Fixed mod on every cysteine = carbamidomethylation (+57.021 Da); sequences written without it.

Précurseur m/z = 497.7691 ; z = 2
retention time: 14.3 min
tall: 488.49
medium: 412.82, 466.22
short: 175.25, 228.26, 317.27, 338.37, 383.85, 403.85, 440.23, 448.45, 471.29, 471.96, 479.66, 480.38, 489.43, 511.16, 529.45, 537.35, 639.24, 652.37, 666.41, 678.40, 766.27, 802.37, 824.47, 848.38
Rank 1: VASAHPDGIK (high)
Modifications: none
Formula: C43H71N13O14
Calculated mass: 993.5243 Da
Precursor error: -0.7 ppm
Matched intensity: 70%
Cleavages seen: 5 of 9
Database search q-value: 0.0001
Neutral mass: 993.524 Da
Order not fixed by the main ion series: V1-A2, S3-A4, P6-D7, G8-I9
Identified fragments:
mz,ion
317.27,y3
412.82,y8^2
466.22,b5
488.49,p-H2O^2
529.45,y5
666.41,y6
678.40,b7
824.47,y8
848.38,b9

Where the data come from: Taxonomy: Verticillium longisporum. The sample: strain: Vl43; material: culture supernatant (exoproteome); medium: simulated xylem medium; time: 4 days in test medium after 4 days pre-culture. Protease used: trypsin. Spectra were recorded on LTQ Orbitrap Velos using CID fragmentation. MS2 resolution: low (0.5 m/z tolerance).